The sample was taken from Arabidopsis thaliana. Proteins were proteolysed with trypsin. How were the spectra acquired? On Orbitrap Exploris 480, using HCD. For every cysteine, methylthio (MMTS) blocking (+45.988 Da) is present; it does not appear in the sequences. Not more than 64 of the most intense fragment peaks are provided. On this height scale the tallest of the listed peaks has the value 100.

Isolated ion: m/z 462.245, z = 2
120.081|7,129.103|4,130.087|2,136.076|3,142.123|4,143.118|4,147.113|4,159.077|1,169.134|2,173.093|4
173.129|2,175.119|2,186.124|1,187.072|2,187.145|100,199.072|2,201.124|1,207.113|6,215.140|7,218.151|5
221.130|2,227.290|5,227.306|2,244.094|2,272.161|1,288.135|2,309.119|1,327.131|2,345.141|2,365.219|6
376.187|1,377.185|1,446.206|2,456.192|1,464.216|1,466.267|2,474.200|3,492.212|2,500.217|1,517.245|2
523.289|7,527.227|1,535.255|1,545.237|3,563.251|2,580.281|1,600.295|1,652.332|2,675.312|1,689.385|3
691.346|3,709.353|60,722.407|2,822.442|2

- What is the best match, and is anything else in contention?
  TIGEGTFAK
Match confidence: 98%

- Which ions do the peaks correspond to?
  120.081 → Imm-F
129.103 → y1-H2O
130.087 → y1-NH3
147.113 → y1
159.077 → int. GT
187.072 → int. GE
187.145 → a2
201.124 → y2-NH3
215.140 → b2
218.151 → y2
244.094 → int. GEG
272.161 → b3
345.141 → int. GEGT
365.219 → y3
377.185 → int. GTFA
466.267 → y4
523.289 → y5
652.332 → y6
691.346 → y7-H2O
709.353 → y7
822.442 → y8

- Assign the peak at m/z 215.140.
  At m/z 215.140: b2, corresponding to the first 2 residues (TI), charge 1+.

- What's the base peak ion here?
  The ion a2 accounts for m/z 187.145: the first 2 residues (TI), charge 1+, minus CO.

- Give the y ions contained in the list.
  y1, y2, y3, y4, y5, y6, y7 and y8.

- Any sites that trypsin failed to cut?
  None were missed.